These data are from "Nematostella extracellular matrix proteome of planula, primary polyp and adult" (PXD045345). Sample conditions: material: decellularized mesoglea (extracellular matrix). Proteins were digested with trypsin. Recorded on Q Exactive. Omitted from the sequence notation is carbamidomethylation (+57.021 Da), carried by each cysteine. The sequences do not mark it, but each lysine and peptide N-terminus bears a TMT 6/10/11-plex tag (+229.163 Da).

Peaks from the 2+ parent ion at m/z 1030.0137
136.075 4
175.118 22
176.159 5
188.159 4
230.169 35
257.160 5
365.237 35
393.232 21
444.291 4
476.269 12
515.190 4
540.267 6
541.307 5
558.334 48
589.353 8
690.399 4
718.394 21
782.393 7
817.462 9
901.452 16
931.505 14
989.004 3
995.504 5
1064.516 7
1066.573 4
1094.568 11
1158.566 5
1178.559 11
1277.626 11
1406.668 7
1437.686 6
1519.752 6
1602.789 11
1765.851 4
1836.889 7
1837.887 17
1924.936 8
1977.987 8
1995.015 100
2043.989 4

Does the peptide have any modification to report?
Yes. Modification(s): oxidation on M2.

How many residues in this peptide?
The peptide is 15 residues long.

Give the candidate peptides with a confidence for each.
- YM[Oxidation]LEVNYPMDNGIVR 0.99

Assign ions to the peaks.
136.075 imm(Y); 175.118 y1; 230.169 tag ion; 257.160 y2-NH3; 365.237 a1; 393.232 b1; 444.291 y4; 476.269 b2-CH4SO; 515.190 int. PMDNG; 540.267 b2; 541.307 y5-NH3; 558.334 y5; 589.353 b3-CH4SO; 718.394 b4-CH4SO; 782.393 b4; 817.462 b5-CH4SO; 901.452 y8; 931.505 b6-CH4SO; 995.504 b6; 1064.516 y9; 1094.568 b7-CH4SO; 1158.566 b7; 1178.559 y10; 1277.626 y11; 1406.668 y12; 1437.686 b10-CH4SO; 1519.752 y13; 1602.789 y14-CH4SO

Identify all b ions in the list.
b1, b2, b4, b6 and b7.

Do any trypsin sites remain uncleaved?
The peptide contains none.

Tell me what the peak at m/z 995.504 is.
You are looking at b6 at m/z 995.504, which corresponds to the first 6 residues (YMLEVN), charge 1+.